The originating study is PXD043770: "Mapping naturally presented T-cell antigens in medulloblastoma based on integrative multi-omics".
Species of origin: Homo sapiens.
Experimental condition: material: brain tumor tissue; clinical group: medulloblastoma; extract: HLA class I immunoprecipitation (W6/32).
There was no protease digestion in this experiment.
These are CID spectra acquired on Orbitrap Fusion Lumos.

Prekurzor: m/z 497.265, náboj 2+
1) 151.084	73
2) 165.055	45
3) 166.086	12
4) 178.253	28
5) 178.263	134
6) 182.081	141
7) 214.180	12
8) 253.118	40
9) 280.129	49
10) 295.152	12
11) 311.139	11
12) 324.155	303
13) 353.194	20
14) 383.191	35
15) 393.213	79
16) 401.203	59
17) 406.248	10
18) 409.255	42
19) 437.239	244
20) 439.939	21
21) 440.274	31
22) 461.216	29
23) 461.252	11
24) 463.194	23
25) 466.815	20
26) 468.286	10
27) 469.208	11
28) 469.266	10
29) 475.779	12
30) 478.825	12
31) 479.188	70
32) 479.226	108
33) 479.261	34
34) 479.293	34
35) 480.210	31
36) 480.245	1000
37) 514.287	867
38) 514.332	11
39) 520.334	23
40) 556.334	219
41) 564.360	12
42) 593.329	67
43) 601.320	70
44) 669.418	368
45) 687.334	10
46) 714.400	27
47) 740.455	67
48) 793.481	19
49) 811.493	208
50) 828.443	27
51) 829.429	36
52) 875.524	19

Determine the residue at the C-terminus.
Phenylalanine, F.

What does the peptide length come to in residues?
A total of 9 residues.

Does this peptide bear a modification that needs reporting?
Negative.

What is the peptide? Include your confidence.
SEALLSLNF, confident, 99%

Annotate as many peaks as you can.
y1 166.086 | y2 280.129 | b4-H2O 383.191 | y3 393.213 | b4 401.203 | y4 480.245 | b5 514.287 | y5 593.329 | b6 601.320 | b7 714.400 | b8 828.443
Probable co-eluting peptide: LLTDIIAAY (2+), giving y1 182.081 | y2 253.118 | y3 324.155 | y4 437.239 | b5 556.334 | b6 669.418 | b7 740.455 | b8 811.493